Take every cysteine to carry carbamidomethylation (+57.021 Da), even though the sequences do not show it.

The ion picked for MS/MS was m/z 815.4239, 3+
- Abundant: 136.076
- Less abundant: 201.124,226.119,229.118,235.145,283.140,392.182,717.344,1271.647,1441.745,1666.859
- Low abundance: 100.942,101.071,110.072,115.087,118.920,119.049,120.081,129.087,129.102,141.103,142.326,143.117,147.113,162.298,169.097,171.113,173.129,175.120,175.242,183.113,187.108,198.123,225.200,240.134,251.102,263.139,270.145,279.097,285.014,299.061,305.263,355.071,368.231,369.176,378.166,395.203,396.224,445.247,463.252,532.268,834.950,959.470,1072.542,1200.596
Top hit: IDYVSSLPQGIAQLELGQHGYR (99%)
Precursor error: +0.1 ppm
Cleavages seen: 12 of 21
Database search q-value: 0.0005
Observed mass: 2443.250 Da
Stretches of unproven order: I1-D2, V4-L7, P8-Q9, G10-I11, E15-L16, G17-Q18, G20-Y21
Annotated peaks:
- 101.071: immonium Q
- 110.072: immonium H
- 136.076: immonium Y
- 143.117: GI-CO internal
- 169.097: VS-H2O internal
- 171.113: GI internal
- 175.120: y1
- 187.108: VS internal
- 198.123: PQ-CO internal
- 201.124: a2
- 226.119: PQ internal
- 229.118: b2
- 235.145: YV-CO internal
- 251.102: DY-CO internal
- 263.139: YV internal
- 279.097: DY internal
- 283.140: PQG internal
- 378.166: DYV internal
- 392.182: b3
- 395.203: y3
- 396.224: LPQG internal
- 532.268: y4
- 717.344: y6
- 959.470: y8
- 1072.542: y9
- 1200.596: y10
- 1271.647: y11
- 1441.745: y13
- 1666.859: y15

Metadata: Species: Cupriavidus necator H16. Promoter pull-down assays with crude protein extracts of a Ralstonia eutropha (Cupriavidus necator) H16-derived PHA copolymer-producing strain were used to find putative transcriptional regulators of the phasin gene phaP1 and the depolymerase genes phaZ3 and phaZ5. Extracts came from the growth phase (24 h, basal PHA) and the PHA-accumulation phase (72 h) on canola oil. Conditions of this sample: strain: Re2058/pCB113 (derived from H16); material: promoter pull-down eluate from crude protein extract; medium: mineral salts medium with canola oil and urea; treatment: promoter DNA pull-down. The peptides come from proteins digested with trypsin. The experiment used Q Exactive HF as its mass spectrometer. Peaks come from MaxQuant's processed lists, in which most multiply charged fragments are given as 1+.